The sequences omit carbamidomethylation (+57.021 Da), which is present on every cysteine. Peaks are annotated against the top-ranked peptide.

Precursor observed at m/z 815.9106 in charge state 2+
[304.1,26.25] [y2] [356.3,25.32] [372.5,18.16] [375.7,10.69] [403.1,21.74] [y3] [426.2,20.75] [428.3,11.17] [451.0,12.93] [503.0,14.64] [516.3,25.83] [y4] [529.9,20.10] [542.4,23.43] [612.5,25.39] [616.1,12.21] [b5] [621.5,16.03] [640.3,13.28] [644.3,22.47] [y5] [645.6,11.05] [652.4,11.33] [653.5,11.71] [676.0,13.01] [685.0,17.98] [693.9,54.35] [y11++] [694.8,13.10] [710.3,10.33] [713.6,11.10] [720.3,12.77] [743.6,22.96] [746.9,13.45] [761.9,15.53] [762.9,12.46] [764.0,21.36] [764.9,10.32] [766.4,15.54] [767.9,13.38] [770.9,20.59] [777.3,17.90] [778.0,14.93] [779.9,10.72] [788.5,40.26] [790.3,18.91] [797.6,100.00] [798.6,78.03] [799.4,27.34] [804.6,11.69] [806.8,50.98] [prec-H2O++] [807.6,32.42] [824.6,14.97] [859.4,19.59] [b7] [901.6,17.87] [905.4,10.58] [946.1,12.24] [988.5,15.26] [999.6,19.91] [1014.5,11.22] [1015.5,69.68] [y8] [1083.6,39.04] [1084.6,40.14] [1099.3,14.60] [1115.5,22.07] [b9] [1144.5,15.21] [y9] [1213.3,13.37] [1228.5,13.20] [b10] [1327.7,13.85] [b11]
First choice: MLNQEQDQQLVER 99%
Monoisotopic mass: 1629.7781 Da
Error: +17.5 ppm
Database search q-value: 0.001
Neutral mass: 1629.807 Da

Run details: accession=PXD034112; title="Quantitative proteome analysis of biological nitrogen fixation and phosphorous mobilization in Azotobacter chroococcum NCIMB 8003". Sample details: organism: Azotobacter chroococcum; strain: NCIMB 8003; material: cells. The sample was digested using trypsin. The measurements used Orbitrap Fusion as the mass spectrometer and CID for fragmentation. Fragment m/z values are accurate only to about 0.5.